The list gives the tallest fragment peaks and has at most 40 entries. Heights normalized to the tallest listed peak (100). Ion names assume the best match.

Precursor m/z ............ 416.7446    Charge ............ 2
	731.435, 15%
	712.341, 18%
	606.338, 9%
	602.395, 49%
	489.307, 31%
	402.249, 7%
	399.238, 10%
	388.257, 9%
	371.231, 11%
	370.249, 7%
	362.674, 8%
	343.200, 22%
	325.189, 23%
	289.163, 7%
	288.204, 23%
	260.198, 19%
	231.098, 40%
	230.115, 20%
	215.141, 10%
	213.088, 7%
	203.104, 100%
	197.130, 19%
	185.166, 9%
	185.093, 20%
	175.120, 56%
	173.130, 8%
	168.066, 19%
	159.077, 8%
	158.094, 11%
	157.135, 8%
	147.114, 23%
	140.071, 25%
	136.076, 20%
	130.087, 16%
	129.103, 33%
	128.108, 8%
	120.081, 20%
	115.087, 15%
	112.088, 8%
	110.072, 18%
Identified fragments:
| m/z | ion |
|---|---|
| 147.114 | y1 +K |
| 260.198 | y2 +I |
| 388.257 | y3 +Q |
| 489.307 | y4 +T |
| 602.395 | y5 +L |
| 731.435 | y6 +E |
| 231.098 | b2 +TE |
| 129.103 | y1-H2O |
| 130.087 | y1-NH3 |
| 370.249 | y3-H2O |
| 371.231 | y3-NH3 |
| 213.088 | b2-H2O |
| 203.104 | a2 |
| 197.130 | int. LT-H2O |
| 215.141 | int. LT |
| 230.115 | int. TQ |
| 325.189 | int. LTQ-H2O |
| 343.200 | int. LTQ |
Matches:
#1 TELTQIK | high, 99%
Modified residues: none
Molecular formula: C36H65N9O13
Theoretical neutral mass: 831.4702 Da
Explained intensity: 58%
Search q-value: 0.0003
Taxon: Homo sapiens
Measured neutral mass: 831.475 Da
Residues whose order the peaks leave open: none

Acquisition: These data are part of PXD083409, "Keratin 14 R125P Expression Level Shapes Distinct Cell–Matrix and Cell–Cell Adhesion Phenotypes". The sample material stems from Homo sapiens. Experimental condition: material: integrin adhesion complexes from keratinocytes; time: 72 h culture; extract: DTBP-crosslinked integrin adhesion complex isolation, in-gel trypsin digestion. Proteolysis was carried out with trypsin. Tandem mass spectra were obtained on Q Exactive HF.